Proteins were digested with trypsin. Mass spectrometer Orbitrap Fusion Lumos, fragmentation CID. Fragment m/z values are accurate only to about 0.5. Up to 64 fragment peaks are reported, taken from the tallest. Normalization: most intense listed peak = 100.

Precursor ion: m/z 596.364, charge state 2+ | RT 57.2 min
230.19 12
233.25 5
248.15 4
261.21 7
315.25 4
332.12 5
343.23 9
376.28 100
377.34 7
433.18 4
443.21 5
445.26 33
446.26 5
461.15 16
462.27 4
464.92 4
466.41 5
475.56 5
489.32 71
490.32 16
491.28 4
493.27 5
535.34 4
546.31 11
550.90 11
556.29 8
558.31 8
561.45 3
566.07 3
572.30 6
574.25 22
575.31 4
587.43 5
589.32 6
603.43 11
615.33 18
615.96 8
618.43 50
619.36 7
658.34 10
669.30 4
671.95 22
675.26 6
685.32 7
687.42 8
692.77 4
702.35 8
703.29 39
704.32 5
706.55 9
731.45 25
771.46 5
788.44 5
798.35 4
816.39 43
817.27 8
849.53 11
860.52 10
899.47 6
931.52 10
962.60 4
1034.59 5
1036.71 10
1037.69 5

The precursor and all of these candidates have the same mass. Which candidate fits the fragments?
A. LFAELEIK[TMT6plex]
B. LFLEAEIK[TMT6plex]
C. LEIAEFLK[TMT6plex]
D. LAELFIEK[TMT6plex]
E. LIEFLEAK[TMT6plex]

Answer: A
Counting the matched b and y ions gives 13 for A, 9 for B, 6 for C, 5 for D and 3 for E.

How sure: very high, 99%
Annotated peaks:
376.28 → y1
489.32 → y2
618.43 → y3
816.39 → b7
703.29 → b6
731.45 → y4
574.25 → b5
490.32 → y2 isotope
461.15 → b4
546.31 → a5
860.52 → y5
931.52 → y6
556.29 → b5-H2O
817.27 → b7 isotope
261.21 → b2
377.34 → y1 isotope
685.32 → b6-H2O
619.36 → y3 isotope
704.32 → b6 isotope
332.12 → b3
587.43 → precursor-H2O++
443.21 → b4-H2O
788.44 → a7
466.41 → y6++
233.25 → a2
433.18 → a4
798.35 → b7-H2O
575.31 → b5 isotope
462.27 → b4 isotope